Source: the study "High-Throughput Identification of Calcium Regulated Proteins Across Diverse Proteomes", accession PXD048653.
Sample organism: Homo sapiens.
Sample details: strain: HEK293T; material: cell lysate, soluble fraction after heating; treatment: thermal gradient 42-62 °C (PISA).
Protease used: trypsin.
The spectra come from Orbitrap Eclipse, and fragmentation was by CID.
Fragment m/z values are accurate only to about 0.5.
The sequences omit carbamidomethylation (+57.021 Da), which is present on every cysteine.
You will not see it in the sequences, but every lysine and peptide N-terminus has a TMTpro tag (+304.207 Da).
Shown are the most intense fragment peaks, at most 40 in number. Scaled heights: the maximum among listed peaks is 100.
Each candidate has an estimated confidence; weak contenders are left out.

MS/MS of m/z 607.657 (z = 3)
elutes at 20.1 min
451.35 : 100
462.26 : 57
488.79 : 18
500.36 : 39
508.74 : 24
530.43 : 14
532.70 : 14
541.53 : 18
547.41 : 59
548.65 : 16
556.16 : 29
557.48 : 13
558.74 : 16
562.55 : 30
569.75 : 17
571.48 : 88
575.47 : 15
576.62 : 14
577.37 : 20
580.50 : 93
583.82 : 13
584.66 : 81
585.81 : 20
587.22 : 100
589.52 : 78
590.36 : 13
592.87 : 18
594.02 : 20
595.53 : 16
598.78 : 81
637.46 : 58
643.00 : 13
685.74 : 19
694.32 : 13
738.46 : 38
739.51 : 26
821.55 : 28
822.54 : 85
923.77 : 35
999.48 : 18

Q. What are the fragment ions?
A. 451.35 y1 | 462.26 b6(2+) | 500.36 y6(2+) | 580.50 y2 | 583.82 b8-H2O(2+) | 592.87 b8(2+) | 637.46 y3 | 694.32 y10(2+) | 738.46 y4 | 822.54 b5 | 999.48 y6

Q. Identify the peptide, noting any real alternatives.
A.
1. ESTTVTCTGEK (0.99)

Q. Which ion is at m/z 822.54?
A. Assignment for m/z 822.54: b5, i.e. the first 5 residues (ESTTV), charge 1+.

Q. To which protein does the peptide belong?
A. PHD finger protein 3 (PHF3, Q92576), residues 879 to 889.

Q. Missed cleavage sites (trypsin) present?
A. No, none.

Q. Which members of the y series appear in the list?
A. y1, y2, y3, y4, y6 and y10.